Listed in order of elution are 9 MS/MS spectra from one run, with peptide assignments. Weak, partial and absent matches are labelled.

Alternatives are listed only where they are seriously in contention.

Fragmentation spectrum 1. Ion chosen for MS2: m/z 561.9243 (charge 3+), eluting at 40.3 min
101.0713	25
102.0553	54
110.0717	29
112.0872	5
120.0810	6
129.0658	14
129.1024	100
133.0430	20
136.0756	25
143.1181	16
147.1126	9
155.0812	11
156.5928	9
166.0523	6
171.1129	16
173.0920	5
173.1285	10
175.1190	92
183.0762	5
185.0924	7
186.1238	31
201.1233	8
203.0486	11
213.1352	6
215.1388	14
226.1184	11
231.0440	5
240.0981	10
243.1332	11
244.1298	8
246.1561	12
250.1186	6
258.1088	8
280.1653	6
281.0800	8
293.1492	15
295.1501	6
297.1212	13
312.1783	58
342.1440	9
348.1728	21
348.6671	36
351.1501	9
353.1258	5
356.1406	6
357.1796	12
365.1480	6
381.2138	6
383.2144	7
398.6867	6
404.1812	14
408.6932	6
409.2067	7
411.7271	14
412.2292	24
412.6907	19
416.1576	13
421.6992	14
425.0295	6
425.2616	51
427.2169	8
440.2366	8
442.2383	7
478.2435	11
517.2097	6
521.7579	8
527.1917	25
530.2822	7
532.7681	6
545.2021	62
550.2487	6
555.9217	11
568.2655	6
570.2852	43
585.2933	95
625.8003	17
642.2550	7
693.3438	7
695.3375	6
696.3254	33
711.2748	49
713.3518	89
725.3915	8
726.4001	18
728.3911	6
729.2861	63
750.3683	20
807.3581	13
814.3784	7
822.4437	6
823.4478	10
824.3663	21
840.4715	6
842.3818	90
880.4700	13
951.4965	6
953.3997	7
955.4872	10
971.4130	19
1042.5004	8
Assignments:
175.1190 → y1
312.1783 → y2
156.5928 → y2^2
425.2616 → y3
213.1352 → y3^2
585.2933 → y4
293.1492 → y4^2
713.3518 → y5
357.1796 → y5^2
421.6992 → y6^2
955.4872 → y7
478.2435 → y7^2
1042.5004 → y8
521.7579 → y8^2
570.2852 → y9^2
231.0440 → b2
416.1576 → b4
545.2021 → b5
642.2550 → b6
729.2861 → b7
365.1480 → b7^2
971.4130 → b9
295.1501 → y2-NH3
568.2655 → y4-NH3
696.3254 → y5-NH3
348.6671 → y5-NH3^2
625.8003 → y10-H2O^2
527.1917 → b5-H2O
711.2748 → b7-H2O
356.1406 → b7-H2O^2
824.3663 → b8-H2O
953.3997 → b9-H2O
203.0486 → a2
517.2097 → a5
555.9217 → precursor-H2O^3
842.3818 → precursor^2
173.1285 → int(SL-CO)
185.0924 → int(PS)
186.1238 → int(GK)
201.1233 → int(SL)
215.1388 → int(LE-CO)
240.0981 → int(EQ-H2O)
243.1332 → int(LE)
258.1088 → int(EQ)
427.2169 → int(EPSL)
101.0713 → imm(Q)
102.0553 → imm(E)
110.0717 → imm(H)
112.0872 → imm(R-NH3)
133.0430 → imm(C(cam))
Proposed peptides: {"C(pyrocam)SGKEPSLEQC(cam)LHR": 0.70}

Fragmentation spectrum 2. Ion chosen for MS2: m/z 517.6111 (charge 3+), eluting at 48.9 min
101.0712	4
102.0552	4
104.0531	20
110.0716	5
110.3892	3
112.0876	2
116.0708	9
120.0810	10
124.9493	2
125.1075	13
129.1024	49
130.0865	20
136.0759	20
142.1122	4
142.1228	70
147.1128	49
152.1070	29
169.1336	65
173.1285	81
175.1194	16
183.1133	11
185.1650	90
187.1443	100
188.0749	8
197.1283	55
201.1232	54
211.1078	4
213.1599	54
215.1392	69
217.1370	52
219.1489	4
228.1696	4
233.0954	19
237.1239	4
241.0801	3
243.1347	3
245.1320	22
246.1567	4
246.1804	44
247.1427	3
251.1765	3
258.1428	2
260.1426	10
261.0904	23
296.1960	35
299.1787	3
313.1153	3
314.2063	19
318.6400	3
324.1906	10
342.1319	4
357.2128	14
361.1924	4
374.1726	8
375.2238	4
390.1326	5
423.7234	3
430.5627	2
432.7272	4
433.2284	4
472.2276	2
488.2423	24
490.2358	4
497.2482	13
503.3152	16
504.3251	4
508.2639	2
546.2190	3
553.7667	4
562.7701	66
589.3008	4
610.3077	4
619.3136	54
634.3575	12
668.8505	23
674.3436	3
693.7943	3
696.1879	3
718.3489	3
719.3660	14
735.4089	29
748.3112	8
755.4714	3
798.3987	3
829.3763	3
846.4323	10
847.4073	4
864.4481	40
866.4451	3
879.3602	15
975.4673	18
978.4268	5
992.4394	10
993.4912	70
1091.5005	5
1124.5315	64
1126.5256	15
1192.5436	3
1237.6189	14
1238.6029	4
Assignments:
147.1128 → y1
246.1804 → y2
375.2238 → y3
503.3152 → y4
634.3575 → y5
735.4089 → y6
864.4481 → y7
432.7272 → y7^2
993.4912 → y8
497.2482 → y8^2
1124.5315 → y9
562.7701 → y9^2
1237.6189 → y10
619.3136 → y10^2
668.8505 → y11^2
719.3660 → y12^2
215.1392 → b2
314.2063 → b3
129.1024 → y1-H2O
130.0865 → y1-NH3
228.1696 → y2-H2O
357.2128 → y3-H2O
846.4323 → y7-H2O
423.7234 → y7-H2O^2
488.2423 → y8-H2O^2
553.7667 → y9-H2O^2
610.3077 → y10-H2O^2
197.1283 → b2-H2O
296.1960 → b3-H2O
798.3987 → b7-H2O
187.1443 → a2
173.1285 → int(TV-CO)
183.1133 → int(TV-H2O)
185.1650 → int(VL-CO)
201.1232 → int(TV)
213.1599 → int(VL)
217.1370 → int(LM-CO)
233.0954 → int(TM)
245.1320 → int(LM)
258.1428 → int(KE)
260.1426 → int(MK)
261.0904 → int(ME)
361.1924 → int(TMK)
374.1726 → int(LME)
390.1326 → int(MEE)
490.2358 → int(ETMK)
102.0552 → imm(E)
104.0531 → imm(M)
433.2284 → y7^2+i
Proposed peptides: {"LTVLMEETMKEVK": 0.99}
Mass error: +1.2 ppm
Share of listed intensity explained: 76%
Protein's organism: Felis catus
Order taken from the database: none

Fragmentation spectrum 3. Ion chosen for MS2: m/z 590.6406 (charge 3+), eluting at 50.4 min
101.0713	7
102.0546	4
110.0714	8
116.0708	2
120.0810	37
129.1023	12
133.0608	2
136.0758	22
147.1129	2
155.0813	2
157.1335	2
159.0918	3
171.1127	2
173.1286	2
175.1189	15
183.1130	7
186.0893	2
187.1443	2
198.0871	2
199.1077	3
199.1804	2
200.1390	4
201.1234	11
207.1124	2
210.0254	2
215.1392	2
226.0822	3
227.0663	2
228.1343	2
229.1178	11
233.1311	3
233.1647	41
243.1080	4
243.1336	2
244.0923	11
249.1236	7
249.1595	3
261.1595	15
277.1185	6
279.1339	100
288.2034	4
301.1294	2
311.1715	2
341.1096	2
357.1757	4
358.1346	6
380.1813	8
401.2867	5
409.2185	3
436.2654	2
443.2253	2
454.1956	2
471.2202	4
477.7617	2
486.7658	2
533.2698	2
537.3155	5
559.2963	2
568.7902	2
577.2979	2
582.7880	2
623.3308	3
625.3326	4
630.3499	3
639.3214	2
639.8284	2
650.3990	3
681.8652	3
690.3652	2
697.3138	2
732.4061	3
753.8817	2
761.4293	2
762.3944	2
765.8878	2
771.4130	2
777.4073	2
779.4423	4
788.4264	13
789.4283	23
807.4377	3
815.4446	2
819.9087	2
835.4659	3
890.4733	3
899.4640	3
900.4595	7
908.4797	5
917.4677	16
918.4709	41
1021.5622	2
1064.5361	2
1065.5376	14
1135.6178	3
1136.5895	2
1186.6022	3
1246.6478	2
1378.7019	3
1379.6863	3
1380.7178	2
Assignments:
279.1339 → y2
380.1813 → y3
815.4446 → y7
1186.6022 → y10
771.4130 → y13^2
229.1178 → b2
357.1757 → b3
471.2202 → b4
639.3214 → b11^2
762.3944 → y13-H2O^2
819.9087 → y14-H2O^2
454.1956 → b4-NH3
201.1234 → a2
443.2253 → a4
358.1346 → int(DQN)
409.2185 → int(GHLT)
436.2654 → int(LKGH)
101.0713 → imm(Q)
102.0546 → imm(E)
110.0714 → imm(H)
136.0758 → imm(Y)
639.8284 → b11^2+i
Proposed peptides: {"IDQNIEELKGHLTPY": 0.99}
Mass error: +0.2 ppm
Share of listed intensity explained: 33%
Protein's organism: Felis catus
Order taken from the database: I1-D2, E6-L8, K9-H11, P14-Y15

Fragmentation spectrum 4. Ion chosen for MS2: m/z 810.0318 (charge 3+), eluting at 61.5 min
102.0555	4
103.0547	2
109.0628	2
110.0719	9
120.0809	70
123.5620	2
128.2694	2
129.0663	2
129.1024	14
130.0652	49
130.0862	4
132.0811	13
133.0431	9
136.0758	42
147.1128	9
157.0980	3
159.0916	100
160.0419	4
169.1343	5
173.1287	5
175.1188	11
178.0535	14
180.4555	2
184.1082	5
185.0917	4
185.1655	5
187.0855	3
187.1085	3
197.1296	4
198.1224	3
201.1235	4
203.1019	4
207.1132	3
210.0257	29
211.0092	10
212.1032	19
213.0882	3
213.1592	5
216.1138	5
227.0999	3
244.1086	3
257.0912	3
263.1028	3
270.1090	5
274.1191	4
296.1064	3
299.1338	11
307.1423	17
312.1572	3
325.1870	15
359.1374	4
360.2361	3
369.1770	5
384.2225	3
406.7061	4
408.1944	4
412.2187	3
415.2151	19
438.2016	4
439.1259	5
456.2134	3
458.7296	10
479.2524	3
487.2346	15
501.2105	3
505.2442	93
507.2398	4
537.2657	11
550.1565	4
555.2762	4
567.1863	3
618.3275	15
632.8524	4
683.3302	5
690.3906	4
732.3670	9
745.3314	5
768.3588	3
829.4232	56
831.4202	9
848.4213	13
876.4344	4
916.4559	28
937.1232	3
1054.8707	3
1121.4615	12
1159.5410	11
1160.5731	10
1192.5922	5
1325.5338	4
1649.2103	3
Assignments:
147.1128 → y1
307.1423 → y2
408.1944 → y3
505.2442 → y4
618.3275 → y5
732.3670 → y6
829.4232 → y7
415.2151 → y7^2
916.4559 → y8
458.7296 → y8^2
1159.5410 → y10
157.0980 → b2
369.1770 → b4
456.2134 → b5
555.2762 → b6
683.3302 → b7
1121.4615 → b10
1325.5338 → b12
130.0862 → y1-NH3
487.2346 → y4-H2O
406.7061 → y7-NH3^2
438.2016 → b5-H2O
537.2657 → b6-H2O
129.1024 → a2
184.1082 → int(PN-CO)
185.0917 → int(SP)
187.1085 → int(SV)
212.1032 → int(PN)
213.0882 → int(PD)
216.1138 → int(GW-CO)
244.1086 → int(GW)
263.1028 → int(DF)
270.1090 → int(GPD)
274.1191 → int(WS)
299.1338 → int(SPN)
325.1870 → int(PNL)
359.1374 → int(PTC(cam))
412.2187 → int(SPNL)
439.1259 → int(C(cam)YD)
567.1863 → int(QC(cam)YD)
120.0809 → imm(F)
133.0431 → imm(C(cam))
136.0758 → imm(Y)
159.0916 → imm(W)
Proposed peptides: {"VGPDSVQC(cam)YDFGWSPNLPTC(cam)K as its M+1 isotope": 0.99}
Share of listed intensity explained: 70%
Protein's organism: Felis catus
Order taken from the database: V1-G2, P3-D4, C8-D10

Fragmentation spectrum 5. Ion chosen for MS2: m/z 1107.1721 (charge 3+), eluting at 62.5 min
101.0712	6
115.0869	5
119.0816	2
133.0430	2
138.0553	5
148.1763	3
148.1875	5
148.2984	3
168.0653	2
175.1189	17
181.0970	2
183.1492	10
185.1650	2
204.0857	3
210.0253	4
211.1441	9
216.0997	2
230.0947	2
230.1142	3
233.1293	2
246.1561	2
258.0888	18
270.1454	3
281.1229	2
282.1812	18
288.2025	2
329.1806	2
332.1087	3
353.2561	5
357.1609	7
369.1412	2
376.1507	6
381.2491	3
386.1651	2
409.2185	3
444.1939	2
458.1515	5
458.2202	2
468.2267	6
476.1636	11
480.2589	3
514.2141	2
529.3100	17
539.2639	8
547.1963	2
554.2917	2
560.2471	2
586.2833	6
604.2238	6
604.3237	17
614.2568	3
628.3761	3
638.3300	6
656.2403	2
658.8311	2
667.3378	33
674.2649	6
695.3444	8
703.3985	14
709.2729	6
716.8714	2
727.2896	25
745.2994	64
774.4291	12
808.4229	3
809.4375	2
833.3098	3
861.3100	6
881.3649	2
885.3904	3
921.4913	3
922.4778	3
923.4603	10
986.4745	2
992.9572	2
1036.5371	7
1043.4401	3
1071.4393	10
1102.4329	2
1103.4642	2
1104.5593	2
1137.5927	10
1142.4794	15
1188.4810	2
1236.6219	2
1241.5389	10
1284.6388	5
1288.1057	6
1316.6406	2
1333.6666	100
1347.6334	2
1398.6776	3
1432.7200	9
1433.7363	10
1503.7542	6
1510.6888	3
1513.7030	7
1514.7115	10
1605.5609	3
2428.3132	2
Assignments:
175.1189 → y1
288.2025 → y2
604.3237 → y5
703.3985 → y6
774.4291 → y7
921.4913 → y8
1236.6219 → y11
1333.6666 → y12
667.3378 → y12^2
1432.7200 → y13
716.8714 → y13^2
476.1636 → b5
674.2649 → b7
745.2994 → b8
1188.4810 → b12
1316.6406 → y12-NH3
658.8311 → y12-NH3^2
458.1515 → b5-H2O
727.2896 → b8-H2O
183.1492 → int(PL-CO)
211.1441 → int(PL)
230.0947 → int(PC(cam)-CO)
258.0888 → int(PC(cam))
270.1454 → int(PTA)
282.1812 → int(PLA)
332.1087 → int(SED)
357.1609 → int(PC(cam)V)
381.2491 → int(PLAV)
444.1939 → int(PC(cam)VS)
468.2267 → int(PC(cam)PL)
539.2639 → int(PC(cam)PLA)
560.2471 → int(PSNNF)
604.2238 → int(PC(cam)VSC(cam))
638.3300 → int(PC(cam)PLAV)
133.0430 → imm(C(cam))
Proposed peptides: {"SGSEDPTAPC(cam)VSC(cam)PC(cam)PLAVPSNNFAVGC(cam)VLR as its M+1 isotope": 0.90}
Share of listed intensity explained: 60%
Protein's organism: Felis catus
Order taken from the database: S1-D5, P6-T7, P9-S12, C13-A18, S21-N23, G27-V29

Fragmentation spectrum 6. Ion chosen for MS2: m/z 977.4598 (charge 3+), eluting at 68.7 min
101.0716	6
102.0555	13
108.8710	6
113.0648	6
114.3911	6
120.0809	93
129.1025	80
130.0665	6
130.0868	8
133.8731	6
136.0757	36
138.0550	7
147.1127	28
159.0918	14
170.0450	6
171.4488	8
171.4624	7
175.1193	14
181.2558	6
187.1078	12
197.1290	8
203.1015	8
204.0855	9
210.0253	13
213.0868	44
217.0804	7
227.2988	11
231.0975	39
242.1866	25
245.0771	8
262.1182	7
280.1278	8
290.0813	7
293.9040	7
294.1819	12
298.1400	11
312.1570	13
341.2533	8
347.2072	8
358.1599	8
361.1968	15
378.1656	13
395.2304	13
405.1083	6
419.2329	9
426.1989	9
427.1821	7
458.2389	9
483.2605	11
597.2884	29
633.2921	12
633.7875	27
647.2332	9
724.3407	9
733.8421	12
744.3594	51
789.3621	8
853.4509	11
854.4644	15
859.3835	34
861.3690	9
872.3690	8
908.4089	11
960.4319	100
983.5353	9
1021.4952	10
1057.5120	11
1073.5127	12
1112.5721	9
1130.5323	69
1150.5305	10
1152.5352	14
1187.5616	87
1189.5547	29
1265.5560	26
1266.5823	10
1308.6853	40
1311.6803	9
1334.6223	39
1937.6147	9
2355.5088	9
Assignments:
147.1127 → y1
294.1819 → y2
395.2304 → y3
597.2884 → y5
744.3594 → y6
859.3835 → y7
960.4319 → y8
1073.5127 → y9
1130.5323 → y10
1187.5616 → y11
1334.6223 → y12
242.1866 → b2
341.2533 → b3
908.4089 → b7
1021.4952 → b8
1150.5305 → b9
1265.5560 → b10
633.2921 → b10^2
129.1025 → y1-H2O
130.0868 → y1-NH3
724.3407 → b12-H2O^2
789.3621 → b13-NH3^2
203.1015 → int(TE-CO)
213.0868 → int(TE-H2O)
217.0804 → int(TD)
231.0975 → int(TE)
245.0771 → int(ED)
262.1182 → int(FGG)
290.0813 → int(C(cam)E)
358.1599 → int(LED)
378.1656 → int(VYD)
405.1083 → int(DC(cam)E)
102.0555 → imm(E)
120.0809 → imm(F)
136.0757 → imm(Y)
Proposed peptides: {"LKVYDC(cam)ELEDVTEFGGLTDFSDTFK as its M+2 isotope": 0.99}
Share of listed intensity explained: 66%
Protein's organism: Felis catus
Order taken from the database: L1-K2, Y4-E7, V11-E13, S21-D22

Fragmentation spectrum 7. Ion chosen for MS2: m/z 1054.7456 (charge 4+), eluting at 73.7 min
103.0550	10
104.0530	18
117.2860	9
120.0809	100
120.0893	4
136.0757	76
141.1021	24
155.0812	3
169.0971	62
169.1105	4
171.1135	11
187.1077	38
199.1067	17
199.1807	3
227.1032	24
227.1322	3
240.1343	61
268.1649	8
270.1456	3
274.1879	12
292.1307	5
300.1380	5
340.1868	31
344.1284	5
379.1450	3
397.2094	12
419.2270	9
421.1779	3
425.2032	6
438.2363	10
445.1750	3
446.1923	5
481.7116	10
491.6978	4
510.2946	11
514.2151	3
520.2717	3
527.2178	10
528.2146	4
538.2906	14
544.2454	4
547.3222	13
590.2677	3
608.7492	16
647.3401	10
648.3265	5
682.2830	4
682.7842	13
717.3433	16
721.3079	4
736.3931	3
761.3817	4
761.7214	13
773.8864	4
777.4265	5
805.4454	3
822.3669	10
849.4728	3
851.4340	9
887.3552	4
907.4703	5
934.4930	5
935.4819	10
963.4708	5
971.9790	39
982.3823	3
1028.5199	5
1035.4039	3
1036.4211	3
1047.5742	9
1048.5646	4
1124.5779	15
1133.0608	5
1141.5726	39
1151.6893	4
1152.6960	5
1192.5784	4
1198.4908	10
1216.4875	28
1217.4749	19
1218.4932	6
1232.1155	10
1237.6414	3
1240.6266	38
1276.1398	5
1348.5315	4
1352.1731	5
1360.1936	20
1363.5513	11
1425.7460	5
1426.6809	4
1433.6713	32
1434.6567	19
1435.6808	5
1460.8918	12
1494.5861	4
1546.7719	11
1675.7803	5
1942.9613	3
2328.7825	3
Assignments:
419.2270 → y4
547.3222 → y5
1433.6713 → y13
717.3433 → y13^2
1546.7719 → y14
773.8864 → y14^2
1675.7803 → y15
1942.9613 → y18
971.9790 → y18^2
648.3265 → y18^3
1028.5199 → y19^2
1141.5726 → y21^2
761.3817 → y21^3
1240.6266 → y23^2
1276.1398 → y24^2
1360.1936 → y26^2
199.1067 → b2
445.1750 → b4
544.2454 → b5
822.3669 → b7
982.3823 → b8
1216.4875 → b10
1363.5513 → b11
1494.5861 → b12
963.4708 → y18-NH3^2
1133.0608 → y21-NH3^2
1232.1155 → y23-NH3^2
1035.4039 → b9-H2O
1198.4908 → b10-H2O
171.1135 → a2
141.1021 → int(PA-CO)
169.0971 → int(PA)
227.1032 → int(PE)
240.1343 → int(PAA)
268.1649 → int(PAV)
270.1456 → int(APT)
300.1380 → int(MPA)
340.1868 → int(PEL)
344.1284 → int(PMD)
397.2094 → int(PAVE)
425.2032 → int(PTPE)
438.2363 → int(PAAPT)
510.2946 → int(PAVEL)
538.2906 → int(PTPEL)
590.2677 → int(PMDVF)
721.3079 → int(PMDVFM)
104.0530 → imm(M)
120.0809 → imm(F)
136.0757 → imm(Y)
761.7214 → y21^3+i
Proposed peptides: {"TPMDVFMC(cam)AYFMPAAPTPELPAVELPTGQDLC(cam)DKGNTK as its M+3 isotope": 0.90}
Share of listed intensity explained: 71%
Protein's organism: Felis catus
Order taken from the database: T1-P2, M3-D4, F6-M7, A9-Y10, P13-A14, P16-T17, P18-E19, P21-V23, P26-D33, G35-K38

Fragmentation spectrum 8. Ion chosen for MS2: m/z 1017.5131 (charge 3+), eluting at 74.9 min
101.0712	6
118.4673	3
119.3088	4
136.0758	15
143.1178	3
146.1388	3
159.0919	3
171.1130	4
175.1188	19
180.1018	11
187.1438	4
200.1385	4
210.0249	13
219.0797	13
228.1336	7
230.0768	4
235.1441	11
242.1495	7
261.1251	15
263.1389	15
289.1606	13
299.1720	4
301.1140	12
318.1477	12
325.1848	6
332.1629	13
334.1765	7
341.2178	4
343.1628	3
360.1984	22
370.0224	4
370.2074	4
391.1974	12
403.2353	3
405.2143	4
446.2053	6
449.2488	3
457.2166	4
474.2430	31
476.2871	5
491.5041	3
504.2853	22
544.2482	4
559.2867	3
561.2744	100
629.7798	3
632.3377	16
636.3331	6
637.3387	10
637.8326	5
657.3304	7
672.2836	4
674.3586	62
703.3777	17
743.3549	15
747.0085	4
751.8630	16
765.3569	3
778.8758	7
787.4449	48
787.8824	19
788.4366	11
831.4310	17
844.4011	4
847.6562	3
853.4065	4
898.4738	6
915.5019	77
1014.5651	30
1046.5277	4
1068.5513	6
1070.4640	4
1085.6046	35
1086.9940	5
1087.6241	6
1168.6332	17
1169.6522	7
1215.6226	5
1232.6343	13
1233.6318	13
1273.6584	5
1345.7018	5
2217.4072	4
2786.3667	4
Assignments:
175.1188 → y1
289.1606 → y2
360.1984 → y3
474.2430 → y4
561.2744 → y5
674.3586 → y6
787.4449 → y7
915.5019 → y8
1014.5651 → y9
1085.6046 → y10
1232.6343 → y11
263.1389 → b2
334.1765 → b3
391.1974 → b4
504.2853 → b5
632.3377 → b6
703.3777 → b7
831.4310 → b8
1046.5277 → b11
1273.6584 → b13
457.2166 → y4-NH3
544.2482 → y5-NH3
657.3304 → y6-NH3
898.4738 → y8-NH3
449.2488 → y8-H2O^2
1215.6226 → y11-NH3
235.1441 → a2
476.2871 → a5
143.1178 → int(VA-CO)
171.1130 → int(VA)
200.1385 → int(NI-CO)
219.0797 → int(M(ox)A)
228.1336 → int(NI)
230.0768 → int(ND)
242.1495 → int(IQ)
261.1251 → int(LM(ox))
299.1720 → int(GIQ)
301.1140 → int(NDA)
318.1477 → int(M(ox)AV)
332.1629 → int(LM(ox)A)
341.2178 → int(VQL)
343.1628 → int(IND)
370.2074 → int(AGIQ)
446.2053 → int(M(ox)AVQ)
101.0712 → imm(Q)
136.0758 → imm(Y)
1233.6318 → y11+i
Proposed peptides: {"YVAGIQAQGGTNINDAMLM(ox)AVQLLSNANR as its M+1 isotope": 0.98}
Share of listed intensity explained: 76%
Protein's organism: Felis catus
Order taken from the database: Y1-V2, G9-T11, N12-I13, N14-L18

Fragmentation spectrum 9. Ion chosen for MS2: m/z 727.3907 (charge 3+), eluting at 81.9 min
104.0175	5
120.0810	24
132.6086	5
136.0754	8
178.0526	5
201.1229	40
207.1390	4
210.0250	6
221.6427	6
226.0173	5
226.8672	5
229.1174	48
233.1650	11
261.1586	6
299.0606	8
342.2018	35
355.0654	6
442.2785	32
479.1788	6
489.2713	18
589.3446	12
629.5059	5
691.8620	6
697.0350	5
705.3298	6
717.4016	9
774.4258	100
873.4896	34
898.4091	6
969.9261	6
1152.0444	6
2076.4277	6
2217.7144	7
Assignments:
442.2785 → y4
221.6427 → y4^2
589.3446 → y5
717.4016 → y6
774.4258 → y7
873.4896 → y8
229.1174 → b2
342.2018 → b3
489.2713 → b4
201.1229 → a2
233.1650 → int(LF-CO)
261.1586 → int(LF)
120.0810 → imm(F)
Proposed peptides: {"DILFLFDGSANLVGQFPAVR as its M+1 isotope": 0.90}
Share of listed intensity explained: 76%
Protein's organism: Felis catus
Order taken from the database: D1-I2, L5-L12, P17-R20

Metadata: In terms of species, the sample is from Felis catus. Peptides were produced with trypsin as the protease. Instrument = Q Exactive; fragmentation = HCD.